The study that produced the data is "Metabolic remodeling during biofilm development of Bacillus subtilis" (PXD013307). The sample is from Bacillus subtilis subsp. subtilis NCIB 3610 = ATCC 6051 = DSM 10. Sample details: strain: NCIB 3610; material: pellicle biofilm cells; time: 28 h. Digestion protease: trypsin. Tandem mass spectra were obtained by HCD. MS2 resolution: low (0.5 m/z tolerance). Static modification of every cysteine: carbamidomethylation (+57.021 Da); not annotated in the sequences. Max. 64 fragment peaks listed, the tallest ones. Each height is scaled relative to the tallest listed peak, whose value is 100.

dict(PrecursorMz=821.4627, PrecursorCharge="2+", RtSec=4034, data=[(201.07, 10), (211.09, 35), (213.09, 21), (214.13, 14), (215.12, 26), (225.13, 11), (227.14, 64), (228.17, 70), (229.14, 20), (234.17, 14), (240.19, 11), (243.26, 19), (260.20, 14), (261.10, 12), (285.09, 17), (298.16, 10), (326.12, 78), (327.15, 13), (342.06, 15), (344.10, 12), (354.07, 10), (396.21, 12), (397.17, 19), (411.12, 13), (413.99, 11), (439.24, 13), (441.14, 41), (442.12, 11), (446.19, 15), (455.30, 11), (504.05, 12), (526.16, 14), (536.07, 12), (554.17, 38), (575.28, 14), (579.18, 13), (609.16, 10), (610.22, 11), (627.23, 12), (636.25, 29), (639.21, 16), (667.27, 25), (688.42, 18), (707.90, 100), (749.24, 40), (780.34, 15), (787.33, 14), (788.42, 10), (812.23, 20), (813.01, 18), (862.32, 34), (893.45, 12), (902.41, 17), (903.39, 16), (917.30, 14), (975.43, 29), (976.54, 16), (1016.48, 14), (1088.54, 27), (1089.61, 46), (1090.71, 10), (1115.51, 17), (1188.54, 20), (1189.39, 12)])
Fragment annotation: {"579.18": "y5+", "636.25": "y6+ +G", "749.24": "y7+ +L", "862.32": "y8+ +I", "975.43": "y9+ +L", "1088.54": "y10+ +I", "211.09": "b2+ +LP", "326.12": "b3+ +D", "439.24": "b4+ +L", "554.17": "b5+ +D", "667.27": "b6+ +I", "780.34": "b7+ +L", "893.45": "b8+ +I", "228.17": "y2-H2O+", "298.16": "a3+", "411.12": "a4+", "526.16": "a5+", "639.21": "a6+", "812.23": "precursor-H2O++", "976.54": "y9+ 13C"}
Candidate sequences: {"LPDLDILILGSDMVK": "99%"}
Modifications: none
Organism: Bacillus subtilis
Observed mass: 1640.911 Da